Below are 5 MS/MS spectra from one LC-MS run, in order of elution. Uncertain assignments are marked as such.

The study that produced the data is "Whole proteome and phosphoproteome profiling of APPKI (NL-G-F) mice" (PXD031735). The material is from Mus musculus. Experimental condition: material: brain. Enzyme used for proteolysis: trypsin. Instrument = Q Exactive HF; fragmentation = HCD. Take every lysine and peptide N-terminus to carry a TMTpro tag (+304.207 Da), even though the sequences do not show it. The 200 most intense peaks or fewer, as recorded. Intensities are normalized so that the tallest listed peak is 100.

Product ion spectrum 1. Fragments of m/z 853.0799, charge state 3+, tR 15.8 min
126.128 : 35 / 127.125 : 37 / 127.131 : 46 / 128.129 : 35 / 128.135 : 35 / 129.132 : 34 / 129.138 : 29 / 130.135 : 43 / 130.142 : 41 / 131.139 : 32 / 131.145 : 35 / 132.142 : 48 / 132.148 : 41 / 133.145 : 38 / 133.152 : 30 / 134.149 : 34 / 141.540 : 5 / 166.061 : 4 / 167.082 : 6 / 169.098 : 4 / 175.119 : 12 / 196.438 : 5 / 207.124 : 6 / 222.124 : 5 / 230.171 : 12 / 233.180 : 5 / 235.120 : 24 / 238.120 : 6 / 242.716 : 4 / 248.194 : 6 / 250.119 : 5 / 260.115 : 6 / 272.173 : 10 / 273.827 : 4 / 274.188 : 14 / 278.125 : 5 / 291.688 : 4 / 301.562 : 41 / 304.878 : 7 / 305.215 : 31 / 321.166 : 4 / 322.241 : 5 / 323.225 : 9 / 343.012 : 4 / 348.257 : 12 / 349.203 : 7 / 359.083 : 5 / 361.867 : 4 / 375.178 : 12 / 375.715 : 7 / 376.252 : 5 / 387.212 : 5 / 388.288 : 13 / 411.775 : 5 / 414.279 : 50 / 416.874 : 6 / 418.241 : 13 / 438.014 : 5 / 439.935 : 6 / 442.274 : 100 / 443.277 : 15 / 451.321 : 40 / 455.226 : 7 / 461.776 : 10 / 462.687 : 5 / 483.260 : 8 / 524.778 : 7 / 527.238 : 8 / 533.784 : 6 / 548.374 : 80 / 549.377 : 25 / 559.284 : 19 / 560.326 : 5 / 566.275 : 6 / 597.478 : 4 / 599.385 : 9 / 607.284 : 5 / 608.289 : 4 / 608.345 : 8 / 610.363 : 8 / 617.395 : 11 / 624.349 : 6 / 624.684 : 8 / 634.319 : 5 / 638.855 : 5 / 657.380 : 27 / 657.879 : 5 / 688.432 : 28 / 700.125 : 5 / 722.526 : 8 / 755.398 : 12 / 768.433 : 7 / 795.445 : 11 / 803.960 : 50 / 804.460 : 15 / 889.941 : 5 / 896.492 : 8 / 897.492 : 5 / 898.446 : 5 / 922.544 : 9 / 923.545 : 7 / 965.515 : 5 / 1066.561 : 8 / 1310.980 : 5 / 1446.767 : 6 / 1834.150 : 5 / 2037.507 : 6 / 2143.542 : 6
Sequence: HPASAQS[Phospho]TPSSTPHAS[Phospho]PK picked at isotope +1
Estimated probability: 75%
Alternatives: HPASAQST[Phospho]PSSTPHAS[Phospho]PK picked at isotope +1 (10%)
The peaks do not settle the modification site.
Fragment annotation (first sequence): reporter 126.128 | reporter 127.125 | reporter 127.131 | reporter 128.129 | reporter 128.135 | reporter 129.132 | reporter 129.138 | reporter 130.135 | reporter 130.142 | reporter 131.139 | reporter 131.145 | reporter 132.142 | reporter 132.148 | reporter 133.145 | reporter 133.152 | reporter 134.149 | tag ion 305.215 | b4^2 349.203 | b5-H2O^2 375.715 | a1 414.279 | b1 442.274 | b1 isotope 443.277 | y1 451.321 | internal-PASAQ 455.226 | y6-H3PO4^2 461.776 | b7-H3PO4^2 483.260 | b8-H3PO4^2 533.784 | y2 548.374 | y2 isotope 549.377 | internal-PSSTPH 607.284 | internal-PSSTPH isotope 608.289 | b3 610.363 | y3-H3PO4 617.395 | y4-H3PO4 688.432 | b5 768.433 | b6 896.492 | b6 isotope 897.492 | y6-H3PO4 922.544 | y6-H3PO4 isotope 923.545 | b7-H3PO4 965.515 | b8-H3PO4 1066.561

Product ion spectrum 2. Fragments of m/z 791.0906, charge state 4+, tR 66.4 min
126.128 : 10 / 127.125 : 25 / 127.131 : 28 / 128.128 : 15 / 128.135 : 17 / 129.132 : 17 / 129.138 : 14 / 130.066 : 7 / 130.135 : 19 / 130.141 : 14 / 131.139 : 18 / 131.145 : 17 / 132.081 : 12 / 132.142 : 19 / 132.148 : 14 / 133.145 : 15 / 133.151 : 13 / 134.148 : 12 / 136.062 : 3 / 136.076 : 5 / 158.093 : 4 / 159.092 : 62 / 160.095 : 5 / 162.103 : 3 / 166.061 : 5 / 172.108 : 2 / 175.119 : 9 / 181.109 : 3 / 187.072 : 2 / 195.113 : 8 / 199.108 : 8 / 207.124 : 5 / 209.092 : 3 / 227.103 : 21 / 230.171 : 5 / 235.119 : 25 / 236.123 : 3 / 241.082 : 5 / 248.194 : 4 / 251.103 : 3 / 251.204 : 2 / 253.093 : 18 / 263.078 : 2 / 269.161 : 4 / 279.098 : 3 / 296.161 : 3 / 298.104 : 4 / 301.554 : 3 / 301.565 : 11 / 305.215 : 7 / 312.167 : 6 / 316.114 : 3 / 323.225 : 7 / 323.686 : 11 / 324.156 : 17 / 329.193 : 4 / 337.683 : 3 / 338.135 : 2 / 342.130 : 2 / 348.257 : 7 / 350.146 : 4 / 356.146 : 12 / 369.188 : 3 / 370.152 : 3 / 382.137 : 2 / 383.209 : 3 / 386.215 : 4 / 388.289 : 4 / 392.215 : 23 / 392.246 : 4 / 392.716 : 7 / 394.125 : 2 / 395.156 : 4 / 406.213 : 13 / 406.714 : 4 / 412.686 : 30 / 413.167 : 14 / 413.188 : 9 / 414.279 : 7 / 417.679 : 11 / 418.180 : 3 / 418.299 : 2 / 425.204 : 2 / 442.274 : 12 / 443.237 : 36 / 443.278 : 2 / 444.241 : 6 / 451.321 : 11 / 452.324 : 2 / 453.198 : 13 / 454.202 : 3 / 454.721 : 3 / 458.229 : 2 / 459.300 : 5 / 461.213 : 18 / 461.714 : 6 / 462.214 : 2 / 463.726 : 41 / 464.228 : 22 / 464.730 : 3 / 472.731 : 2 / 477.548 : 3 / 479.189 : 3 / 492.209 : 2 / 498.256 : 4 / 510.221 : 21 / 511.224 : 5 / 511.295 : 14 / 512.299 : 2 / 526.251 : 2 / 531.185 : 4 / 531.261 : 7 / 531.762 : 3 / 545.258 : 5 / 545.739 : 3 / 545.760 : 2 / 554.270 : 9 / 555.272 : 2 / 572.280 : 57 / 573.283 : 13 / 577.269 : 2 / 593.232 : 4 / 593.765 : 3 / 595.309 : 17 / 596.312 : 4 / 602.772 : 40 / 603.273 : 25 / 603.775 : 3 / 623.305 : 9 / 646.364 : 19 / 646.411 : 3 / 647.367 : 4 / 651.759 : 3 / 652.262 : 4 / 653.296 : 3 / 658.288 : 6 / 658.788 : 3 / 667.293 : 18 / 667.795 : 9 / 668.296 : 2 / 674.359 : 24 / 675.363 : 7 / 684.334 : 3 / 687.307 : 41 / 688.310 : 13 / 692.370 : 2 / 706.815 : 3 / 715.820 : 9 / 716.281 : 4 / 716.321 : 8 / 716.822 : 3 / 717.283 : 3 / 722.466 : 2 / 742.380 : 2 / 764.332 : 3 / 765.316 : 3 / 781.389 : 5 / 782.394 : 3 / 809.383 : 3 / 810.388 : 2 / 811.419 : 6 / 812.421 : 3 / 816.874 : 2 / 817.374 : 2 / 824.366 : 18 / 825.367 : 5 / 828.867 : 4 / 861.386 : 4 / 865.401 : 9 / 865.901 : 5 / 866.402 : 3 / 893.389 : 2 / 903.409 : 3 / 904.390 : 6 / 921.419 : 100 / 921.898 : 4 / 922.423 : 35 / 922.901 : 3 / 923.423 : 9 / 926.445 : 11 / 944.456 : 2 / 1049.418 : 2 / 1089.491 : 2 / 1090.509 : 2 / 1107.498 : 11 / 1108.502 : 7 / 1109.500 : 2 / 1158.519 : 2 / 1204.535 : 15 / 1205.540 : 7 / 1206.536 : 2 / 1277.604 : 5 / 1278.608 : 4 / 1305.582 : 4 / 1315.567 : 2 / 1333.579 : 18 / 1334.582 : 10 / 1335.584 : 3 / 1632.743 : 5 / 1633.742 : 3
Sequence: HS[Phospho]YHDYDEPPEEGLWPHDEGGPGR picked at isotope +1
Estimated probability: 99%
Modifications: phosphorylation on S2
Intensity explained: 81%
Stretches of unproven order: S2-D7, P10-E12, G13-L14, P22-G23
Fragment annotation: reporter 126.128 | reporter 127.125 | reporter 127.131 | reporter 128.128 | reporter 128.135 | reporter 129.132 | reporter 129.138 | reporter 130.135 | reporter 130.141 | reporter 131.139 | reporter 131.145 | reporter 132.142 | reporter 132.148 | reporter 133.145 | reporter 133.151 | reporter 134.148 | imm(Y) 136.076 | y1-NH3 158.093 | imm(W) 159.092 | imm(W) isotope 160.095 | y1 175.119 | internal-EG 187.072 | internal-PP 195.113 | internal-EP-CO 199.108 | internal-PH-CO 207.124 | internal-EP-H2O 209.092 | internal-EP 227.103 | internal-PH 235.119 | internal-PH isotope 236.123 | internal-DY-CO 251.103 | internal-HD 253.093 | internal-DY 279.098 | internal-EEG-H2O 298.104 | tag ion 305.215 | y3-NH3 312.167 | internal-EEG 316.114 | internal-EPP 324.156 | y3 329.193 | b3-H3PO4^2 337.683 | internal-PEE-H2O 338.135 | internal-DEP 342.130 | internal-PHD 350.146 | internal-PEE 356.146 | y4-NH3 369.188 | internal-HDE 382.137 | y4 386.215 | internal-DYD 394.125 | b4-H3PO4^2 406.213 | b4-H3PO4^2 isotope 406.714 | y8^2 412.686 | internal-PEEG 413.167 | y8^2 isotope 413.188 | a1 414.279 | b1 442.274 | y5 443.237 | b1 isotope 443.278 | y5 isotope 444.241 | internal-EPPE 453.198 | internal-EPPE isotope 454.202 | y9^2 461.213 | y9^2 isotope 461.714 | y9^2 2nd isotope 462.214 | b5-H3PO4^2 463.726 | b5-H3PO4^2 isotope 464.228 | b5-H3PO4^2 2nd isotope 464.730 | internal-PHDE 479.189 | internal-PPEEG 510.221 | internal-PPEEG isotope 511.224 | b2-H3PO4 511.295 | b2-H3PO4 isotope 512.299 | internal-PEEGL 526.251 | internal-HDYD 531.185 | b6-H3PO4^2 545.258 | y10-NH3^2 545.739 | b6-H3PO4^2 isotope 545.760 | y6-H2O 554.270 | y6-H2O isotope 555.272 | y6 572.280 | y6 isotope 573.283 | y16^3 577.269 | internal-PHDEGG 593.232 | b7-H3PO4^2 602.772 | b7-H3PO4^2 isotope 603.273 | b7-H3PO4^2 2nd isotope 603.775 | internal-PPEEGL 623.305 | b7^2 651.759 | b7^2 isotope 652.262 | b8-H3PO4^2 667.293 | b8-H3PO4^2 isotope 667.795 | b8-H3PO4^2 2nd isotope 668.296 | b3-H3PO4 674.359 | b3-H3PO4 isotope 675.363 | y7 687.307 | y7 isotope 688.310 | b9-H3PO4^2 715.820 | b8^2 716.281 | b9-H3PO4^2 isotope 716.321 | b9-H3PO4^2 2nd isotope 716.822 | b4-H3PO4 811.419 | b4-H3PO4 isotope 812.421 | y15^2 816.874 | y15^2 isotope 817.374 | y8 824.366 | y8 isotope 825.367 | b11-H3PO4^2 828.867 | y16^2 865.401 | y16^2 isotope 865.901 | y16^2 2nd isotope 866.402 | b12-H3PO4^2 893.389 | y9-H2O 903.409 | y9-NH3 904.390 | y9 921.419 | b13-H3PO4^2 921.898 | y9 isotope 922.423 | y9 2nd isotope 923.423 | b5-H3PO4 926.445 | y10 1107.498 | y10 isotope 1108.502 | y10 2nd isotope 1109.500 | b7-H3PO4 1204.535 | b7-H3PO4 isotope 1205.540 | b7-H3PO4 2nd isotope 1206.536 | y12 1277.604 | y12 isotope 1278.608 | b8-H3PO4 1333.579 | b8-H3PO4 isotope 1334.582 | b8-H3PO4 2nd isotope 1335.584 | y15 1632.743 | y15 isotope 1633.742

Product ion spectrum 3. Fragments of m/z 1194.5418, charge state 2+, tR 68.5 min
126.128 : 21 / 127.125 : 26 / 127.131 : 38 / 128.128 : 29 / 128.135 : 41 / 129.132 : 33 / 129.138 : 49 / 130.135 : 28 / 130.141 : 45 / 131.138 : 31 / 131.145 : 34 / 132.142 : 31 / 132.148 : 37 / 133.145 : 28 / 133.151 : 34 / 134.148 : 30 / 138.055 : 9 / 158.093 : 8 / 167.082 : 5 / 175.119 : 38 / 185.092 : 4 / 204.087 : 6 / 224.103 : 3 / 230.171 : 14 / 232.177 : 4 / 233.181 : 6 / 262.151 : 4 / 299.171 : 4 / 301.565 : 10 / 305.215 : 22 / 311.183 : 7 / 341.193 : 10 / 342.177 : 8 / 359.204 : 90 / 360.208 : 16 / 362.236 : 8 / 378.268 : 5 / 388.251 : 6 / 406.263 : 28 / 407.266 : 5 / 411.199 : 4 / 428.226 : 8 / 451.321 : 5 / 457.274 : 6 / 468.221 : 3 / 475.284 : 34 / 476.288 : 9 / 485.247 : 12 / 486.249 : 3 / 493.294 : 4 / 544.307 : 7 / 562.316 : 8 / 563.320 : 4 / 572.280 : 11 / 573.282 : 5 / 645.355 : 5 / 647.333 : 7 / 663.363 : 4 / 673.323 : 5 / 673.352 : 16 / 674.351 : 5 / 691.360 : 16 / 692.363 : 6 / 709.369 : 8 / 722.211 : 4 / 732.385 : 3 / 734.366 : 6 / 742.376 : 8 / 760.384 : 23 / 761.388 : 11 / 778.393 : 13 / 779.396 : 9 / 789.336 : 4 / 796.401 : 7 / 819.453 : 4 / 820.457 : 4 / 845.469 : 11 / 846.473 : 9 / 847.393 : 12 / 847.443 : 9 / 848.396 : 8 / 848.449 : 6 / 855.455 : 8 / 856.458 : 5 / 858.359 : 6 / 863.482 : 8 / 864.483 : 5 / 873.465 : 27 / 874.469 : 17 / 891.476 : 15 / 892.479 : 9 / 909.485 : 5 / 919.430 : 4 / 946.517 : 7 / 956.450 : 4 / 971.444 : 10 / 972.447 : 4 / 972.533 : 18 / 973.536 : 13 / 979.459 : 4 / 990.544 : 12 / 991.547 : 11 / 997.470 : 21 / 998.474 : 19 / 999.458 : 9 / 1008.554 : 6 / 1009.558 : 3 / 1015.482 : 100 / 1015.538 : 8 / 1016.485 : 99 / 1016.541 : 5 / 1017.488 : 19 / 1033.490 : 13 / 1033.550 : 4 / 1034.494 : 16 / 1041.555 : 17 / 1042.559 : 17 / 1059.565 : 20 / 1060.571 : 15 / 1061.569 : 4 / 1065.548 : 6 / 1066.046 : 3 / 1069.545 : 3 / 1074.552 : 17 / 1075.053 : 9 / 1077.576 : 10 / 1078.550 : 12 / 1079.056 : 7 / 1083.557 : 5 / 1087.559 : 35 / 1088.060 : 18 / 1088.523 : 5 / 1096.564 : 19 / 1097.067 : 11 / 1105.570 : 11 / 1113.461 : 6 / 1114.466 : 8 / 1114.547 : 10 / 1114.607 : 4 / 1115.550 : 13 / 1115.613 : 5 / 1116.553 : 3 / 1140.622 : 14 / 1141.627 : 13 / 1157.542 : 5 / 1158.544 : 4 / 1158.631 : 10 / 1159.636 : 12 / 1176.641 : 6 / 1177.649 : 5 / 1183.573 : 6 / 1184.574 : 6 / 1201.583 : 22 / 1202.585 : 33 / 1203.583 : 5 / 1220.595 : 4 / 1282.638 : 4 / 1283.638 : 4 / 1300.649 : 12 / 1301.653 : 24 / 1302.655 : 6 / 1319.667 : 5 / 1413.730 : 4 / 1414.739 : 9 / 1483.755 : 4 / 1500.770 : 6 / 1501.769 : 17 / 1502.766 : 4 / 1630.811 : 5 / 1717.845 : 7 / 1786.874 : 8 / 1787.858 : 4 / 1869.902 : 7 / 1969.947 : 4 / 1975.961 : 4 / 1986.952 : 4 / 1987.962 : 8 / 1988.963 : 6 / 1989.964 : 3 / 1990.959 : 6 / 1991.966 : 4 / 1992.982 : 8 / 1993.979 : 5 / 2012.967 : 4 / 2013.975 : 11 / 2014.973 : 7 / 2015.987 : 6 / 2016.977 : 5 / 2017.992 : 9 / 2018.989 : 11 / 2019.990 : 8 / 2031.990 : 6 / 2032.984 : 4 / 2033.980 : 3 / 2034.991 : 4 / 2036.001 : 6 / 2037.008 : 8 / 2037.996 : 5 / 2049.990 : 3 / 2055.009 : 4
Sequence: TSS[Phospho]ESIVSVPASSTSGS[Phospho]PSR picked at isotope +1
Estimated probability: 80%
Alternatives: TSSES[Phospho]IVSVPASSTSGS[Phospho]PSR picked at isotope +1 (10%); TS[Phospho]SESIVSVPASSTSGS[Phospho]PSR picked at isotope +1 (5%)
The peaks do not settle the modification site.
Fragment annotation (first sequence): reporter 126.128 | reporter 127.125 | reporter 127.131 | reporter 128.128 | reporter 128.135 | reporter 129.132 | reporter 129.138 | reporter 130.135 | reporter 130.141 | reporter 131.138 | reporter 131.145 | reporter 132.142 | reporter 132.148 | reporter 133.145 | reporter 133.151 | reporter 134.148 | y1-NH3 158.093 | internal-PS-H2O 167.082 | y1 175.119 | internal-PS 185.092 | y2 262.151 | tag ion 305.215 | y3-H2O 341.193 | y3-NH3 342.177 | y3 359.204 | y3 isotope 360.208 | a1 378.268 | b1 406.263 | b1 isotope 407.266 | y4-H3PO4 428.226 | b2-H2O 475.284 | b2-H2O isotope 476.288 | y5-H3PO4 485.247 | y5-H3PO4 isotope 486.249 | b2 493.294 | b3-H3PO4 562.316 | b3-H3PO4 isotope 563.320 | y6-H3PO4 572.280 | y6-H3PO4 isotope 573.282 | y7-H3PO4 673.323 | b4-H3PO4 691.360 | b4-H3PO4 isotope 692.363 | b5-H3PO4 778.393 | b5-H3PO4 isotope 779.396 | b4 789.336 | y9-H3PO4 847.393 | y9-H3PO4 isotope 848.396 | b5-H2O 858.359 | b6-H3PO4 891.476 | b6-H3PO4 isotope 892.479 | b6-H2O 971.444 | b6-H2O isotope 972.447 | b7-H3PO4 990.544 | b7-H3PO4 isotope 991.547 | y11-H3PO4 1015.482 | y11-H3PO4 isotope 1016.485 | y11-H3PO4 2nd isotope 1017.488 | b8-H3PO4 1077.576 | b7 1088.523 | y11 1113.461 | y11 isotope 1114.466 | y12-H3PO4 1114.547 | y12-H3PO4 isotope 1115.550 | y12-H3PO4 2nd isotope 1116.553 | b8-H2O 1157.542 | b8-H2O isotope 1158.544 | b9-H3PO4 1176.641 | b9-H3PO4 isotope 1177.649 | y13-H3PO4 1201.583 | y13-H3PO4 isotope 1202.585 | y13-H3PO4 2nd isotope 1203.583 | y14-H3PO4 1300.649 | y14-H3PO4 isotope 1301.653 | y14-H3PO4 2nd isotope 1302.655 | y15-H3PO4 1413.730 | y15-H3PO4 isotope 1414.739 | y16-H3PO4 1500.770 | y16-H3PO4 isotope 1501.769 | y16-H3PO4 2nd isotope 1502.766

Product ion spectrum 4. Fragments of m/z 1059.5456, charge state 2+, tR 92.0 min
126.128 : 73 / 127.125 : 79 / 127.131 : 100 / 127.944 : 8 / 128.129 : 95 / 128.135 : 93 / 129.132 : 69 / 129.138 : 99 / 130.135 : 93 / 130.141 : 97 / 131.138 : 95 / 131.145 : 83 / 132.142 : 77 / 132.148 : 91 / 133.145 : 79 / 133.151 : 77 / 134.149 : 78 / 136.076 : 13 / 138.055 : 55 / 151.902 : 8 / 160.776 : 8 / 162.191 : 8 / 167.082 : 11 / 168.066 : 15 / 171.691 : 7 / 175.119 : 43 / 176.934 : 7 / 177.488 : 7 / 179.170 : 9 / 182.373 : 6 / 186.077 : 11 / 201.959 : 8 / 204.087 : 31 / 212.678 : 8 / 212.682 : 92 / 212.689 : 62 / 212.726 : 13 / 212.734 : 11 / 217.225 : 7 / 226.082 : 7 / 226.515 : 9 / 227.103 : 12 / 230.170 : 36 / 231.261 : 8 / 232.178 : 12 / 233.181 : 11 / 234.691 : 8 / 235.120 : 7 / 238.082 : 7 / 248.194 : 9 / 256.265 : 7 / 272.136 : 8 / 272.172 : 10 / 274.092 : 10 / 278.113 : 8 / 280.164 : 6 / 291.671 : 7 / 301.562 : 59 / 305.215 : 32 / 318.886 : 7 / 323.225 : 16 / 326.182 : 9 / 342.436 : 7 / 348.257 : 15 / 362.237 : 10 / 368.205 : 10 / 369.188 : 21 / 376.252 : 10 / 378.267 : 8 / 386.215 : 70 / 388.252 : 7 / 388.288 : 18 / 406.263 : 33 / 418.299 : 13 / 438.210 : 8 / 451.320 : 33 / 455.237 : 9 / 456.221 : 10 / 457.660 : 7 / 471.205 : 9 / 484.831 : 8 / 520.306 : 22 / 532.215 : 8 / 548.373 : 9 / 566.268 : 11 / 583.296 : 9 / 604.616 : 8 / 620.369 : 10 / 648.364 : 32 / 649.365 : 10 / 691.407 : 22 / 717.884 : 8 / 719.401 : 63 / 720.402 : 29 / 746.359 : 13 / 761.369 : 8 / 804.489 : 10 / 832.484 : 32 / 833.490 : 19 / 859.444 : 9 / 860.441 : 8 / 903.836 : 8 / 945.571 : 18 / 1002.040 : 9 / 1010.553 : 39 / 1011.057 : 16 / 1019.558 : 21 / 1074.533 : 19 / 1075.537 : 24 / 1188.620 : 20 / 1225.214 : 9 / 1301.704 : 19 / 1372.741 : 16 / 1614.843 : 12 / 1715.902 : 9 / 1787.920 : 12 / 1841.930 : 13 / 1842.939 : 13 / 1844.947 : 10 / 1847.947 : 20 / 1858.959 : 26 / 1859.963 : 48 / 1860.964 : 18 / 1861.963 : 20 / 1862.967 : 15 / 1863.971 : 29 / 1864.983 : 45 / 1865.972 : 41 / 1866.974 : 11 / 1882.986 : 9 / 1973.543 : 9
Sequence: TNQAILSQLYQS[Phospho]PNR picked at isotope +1
Estimated probability: 90%
Modifications: phosphorylation on S12
Intensity explained: 59%
Stretches of unproven order: S7-S12, P13-N14
Fragment annotation: reporter 126.128 | reporter 127.125 | reporter 127.131 | reporter 128.129 | reporter 128.135 | reporter 129.132 | reporter 129.138 | reporter 130.135 | reporter 130.141 | reporter 131.138 | reporter 131.145 | reporter 132.142 | reporter 132.148 | reporter 133.145 | reporter 133.151 | reporter 134.149 | imm(Y) 136.076 | y1 175.119 | y2-NH3 272.136 | tag ion 305.215 | y3-H2O 368.205 | y3-NH3 369.188 | a1 378.267 | y3 386.215 | b1 406.263 | y4-H3PO4 455.237 | b2 520.306 | y5-H3PO4 583.296 | a3 620.369 | b3 648.364 | b3 isotope 649.365 | a4 691.407 | b4 719.401 | b4 isotope 720.402 | y6-H3PO4 746.359 | a5 804.489 | b5 832.484 | b5 isotope 833.490 | y7-H3PO4 859.444 | y7-H3PO4 isotope 860.441 | b6 945.571 | y9-H3PO4 1074.533 | y9-H3PO4 isotope 1075.537

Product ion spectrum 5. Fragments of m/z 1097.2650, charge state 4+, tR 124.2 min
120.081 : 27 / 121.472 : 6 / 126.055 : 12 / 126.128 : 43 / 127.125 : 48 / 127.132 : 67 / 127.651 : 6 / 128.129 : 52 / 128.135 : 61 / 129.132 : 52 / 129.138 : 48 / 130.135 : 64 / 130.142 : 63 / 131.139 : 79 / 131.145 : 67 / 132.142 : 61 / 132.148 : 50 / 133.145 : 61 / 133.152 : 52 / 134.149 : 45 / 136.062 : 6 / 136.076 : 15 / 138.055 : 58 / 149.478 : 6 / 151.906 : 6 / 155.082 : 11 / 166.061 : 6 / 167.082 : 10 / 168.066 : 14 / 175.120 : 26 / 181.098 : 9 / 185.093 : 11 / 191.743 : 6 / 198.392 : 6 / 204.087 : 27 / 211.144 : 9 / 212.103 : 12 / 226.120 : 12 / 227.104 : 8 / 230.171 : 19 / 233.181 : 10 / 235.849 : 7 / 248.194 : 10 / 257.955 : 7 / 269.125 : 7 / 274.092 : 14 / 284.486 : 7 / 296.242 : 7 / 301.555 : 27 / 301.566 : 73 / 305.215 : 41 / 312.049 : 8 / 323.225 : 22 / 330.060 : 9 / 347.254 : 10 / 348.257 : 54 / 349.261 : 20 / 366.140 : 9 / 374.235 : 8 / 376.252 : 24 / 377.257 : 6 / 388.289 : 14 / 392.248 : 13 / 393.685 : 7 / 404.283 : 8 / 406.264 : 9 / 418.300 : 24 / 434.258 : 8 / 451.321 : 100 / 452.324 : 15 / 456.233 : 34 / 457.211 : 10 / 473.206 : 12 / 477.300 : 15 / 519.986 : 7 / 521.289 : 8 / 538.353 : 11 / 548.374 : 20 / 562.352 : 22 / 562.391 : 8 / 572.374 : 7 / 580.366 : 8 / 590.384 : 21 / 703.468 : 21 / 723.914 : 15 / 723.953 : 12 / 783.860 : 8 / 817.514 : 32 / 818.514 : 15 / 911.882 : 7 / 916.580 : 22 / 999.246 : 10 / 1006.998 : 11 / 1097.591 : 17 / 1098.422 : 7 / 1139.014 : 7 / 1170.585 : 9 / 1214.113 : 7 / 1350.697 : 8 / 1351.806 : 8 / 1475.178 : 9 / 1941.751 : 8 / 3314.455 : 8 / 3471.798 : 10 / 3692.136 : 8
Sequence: ATLLNVPDLS[Phospho]DS[Phospho]IHSANASERDDISEIQSLASDHSGR picked at isotope +1
Estimated probability: 10%
Alternatives: ATLLNVPDLS[Phospho]DSIHS[Phospho]ANASERDDISEIQSLASDHSGR picked at isotope +1 (10%); ATLLNVPDLSDS[Phospho]IHS[Phospho]ANASERDDISEIQSLASDHSGR picked at isotope +1 (10%); ATLLNVPDLS[Phospho]DSIHSANAS[Phospho]ERDDISEIQSLASDHSGR picked at isotope +1 (10%)
The peaks do not settle the modification site.
Fragment annotation (first sequence): reporter 126.128 | reporter 127.125 | reporter 127.132 | reporter 128.129 | reporter 128.135 | reporter 129.132 | reporter 129.138 | reporter 130.135 | reporter 130.142 | reporter 131.139 | reporter 131.145 | reporter 132.142 | reporter 132.148 | reporter 133.145 | reporter 133.152 | reporter 134.149 | y1 175.120 | tag ion 305.215 | a1 348.257 | a1 isotope 349.261 | b1 376.252 | b1 isotope 377.257 | y4 456.233 | b2 477.300 | a3 562.391 | b3-H2O 572.374 | b3 590.384 | b4 703.468 | b5 817.514 | b5 isotope 818.514 | b6 916.580 | y11 1170.585